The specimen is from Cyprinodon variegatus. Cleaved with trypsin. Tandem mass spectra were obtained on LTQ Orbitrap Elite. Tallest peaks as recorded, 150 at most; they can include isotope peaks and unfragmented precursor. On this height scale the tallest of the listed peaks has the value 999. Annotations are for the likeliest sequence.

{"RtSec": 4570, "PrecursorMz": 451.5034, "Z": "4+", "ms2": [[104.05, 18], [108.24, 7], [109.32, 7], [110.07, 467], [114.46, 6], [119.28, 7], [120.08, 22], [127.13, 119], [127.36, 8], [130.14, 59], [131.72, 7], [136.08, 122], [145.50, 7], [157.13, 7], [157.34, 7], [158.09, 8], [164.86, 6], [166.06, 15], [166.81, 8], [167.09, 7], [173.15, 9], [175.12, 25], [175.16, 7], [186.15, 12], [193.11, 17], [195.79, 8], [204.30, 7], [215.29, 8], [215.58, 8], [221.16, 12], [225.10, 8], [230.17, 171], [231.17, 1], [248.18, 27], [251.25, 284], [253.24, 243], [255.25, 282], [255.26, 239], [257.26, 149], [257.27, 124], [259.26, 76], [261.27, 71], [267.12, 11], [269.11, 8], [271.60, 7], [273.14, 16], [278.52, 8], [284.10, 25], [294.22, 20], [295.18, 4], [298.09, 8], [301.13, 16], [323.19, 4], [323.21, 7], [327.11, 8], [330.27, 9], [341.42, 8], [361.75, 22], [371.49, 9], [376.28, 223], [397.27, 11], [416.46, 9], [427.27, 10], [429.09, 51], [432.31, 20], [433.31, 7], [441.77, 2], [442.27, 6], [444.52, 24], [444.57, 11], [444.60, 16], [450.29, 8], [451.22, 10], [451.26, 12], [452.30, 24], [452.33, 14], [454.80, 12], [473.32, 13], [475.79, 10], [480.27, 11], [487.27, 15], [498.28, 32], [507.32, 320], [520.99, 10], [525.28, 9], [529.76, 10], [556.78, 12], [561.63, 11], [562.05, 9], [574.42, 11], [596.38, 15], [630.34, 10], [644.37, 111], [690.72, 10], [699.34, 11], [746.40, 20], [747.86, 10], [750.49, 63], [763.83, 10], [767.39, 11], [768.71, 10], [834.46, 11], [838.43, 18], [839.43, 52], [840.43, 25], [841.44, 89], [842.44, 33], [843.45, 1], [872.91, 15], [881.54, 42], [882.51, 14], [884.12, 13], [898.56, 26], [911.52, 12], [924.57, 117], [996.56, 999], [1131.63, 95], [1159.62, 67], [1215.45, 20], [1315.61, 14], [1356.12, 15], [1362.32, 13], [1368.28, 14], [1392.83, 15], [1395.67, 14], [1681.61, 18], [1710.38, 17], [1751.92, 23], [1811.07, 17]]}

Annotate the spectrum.
M immonium: 104.05
H immonium: 110.07
reporter ion: 127.13
reporter ion: 130.14
Y immonium: 136.08
whole tag: 230.17
whole tag isotope: 231.17
internal HM: 269.11
internal YH-CO: 273.14
b1 2+: 294.22
internal YH: 301.13
y1: 376.28
y2: 507.32
y3: 644.37
b2: 750.49
b3: 881.54
b4: 996.56
a5: 1131.63
b5: 1159.62

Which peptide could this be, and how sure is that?
  [TMT6plex]-K[TMT6plex]YMDYHMK[TMT6plex] (secure, 99%)

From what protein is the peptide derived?
Arsenite methyltransferase (A0A3Q2GNH6), residues 117 to 124.

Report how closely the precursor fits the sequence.
Using the theoretical m/z of 451.5030, one obtains an error of +1.0 ppm.

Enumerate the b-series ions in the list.
b1, b2, b3, b4 and b5.